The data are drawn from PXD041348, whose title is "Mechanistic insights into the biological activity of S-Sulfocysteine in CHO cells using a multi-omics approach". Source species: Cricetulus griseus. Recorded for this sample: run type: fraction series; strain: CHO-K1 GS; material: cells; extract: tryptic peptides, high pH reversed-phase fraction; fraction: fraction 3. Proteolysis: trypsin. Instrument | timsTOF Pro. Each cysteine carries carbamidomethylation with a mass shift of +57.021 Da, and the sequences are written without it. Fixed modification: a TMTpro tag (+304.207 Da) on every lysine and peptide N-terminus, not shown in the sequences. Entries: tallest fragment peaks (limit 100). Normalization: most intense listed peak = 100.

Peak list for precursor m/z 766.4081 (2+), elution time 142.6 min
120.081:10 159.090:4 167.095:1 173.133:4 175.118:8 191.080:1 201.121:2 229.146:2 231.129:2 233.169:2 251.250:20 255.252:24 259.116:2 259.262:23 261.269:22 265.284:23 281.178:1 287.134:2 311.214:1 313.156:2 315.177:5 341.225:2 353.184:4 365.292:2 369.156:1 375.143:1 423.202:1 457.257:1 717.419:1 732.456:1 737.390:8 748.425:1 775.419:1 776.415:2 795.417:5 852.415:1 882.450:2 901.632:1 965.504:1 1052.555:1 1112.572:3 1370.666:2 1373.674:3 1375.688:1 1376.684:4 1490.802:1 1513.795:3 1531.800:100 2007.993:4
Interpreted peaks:
mz,ion
1531.800,parent
120.081,F immonium
737.390,y(7)
175.118,y(1)
315.177,y(3)-18
795.417,b(4)
1112.572,y(10)
882.450,b(5)
852.415,y(8)
965.504,y(9)
1052.555,b(7)
Suggested sequence: DFLDSLGFSAR
Match confidence: 90%
Also possible: -
Modifications: only the fixed ones; Elemental formula: C63[13C]7H107N15[15N]2O21; Calculated mass: 1530.8003 Da; Share of listed intensity explained: 45%; Residues the ladder does not order: L6-G7, F8-A10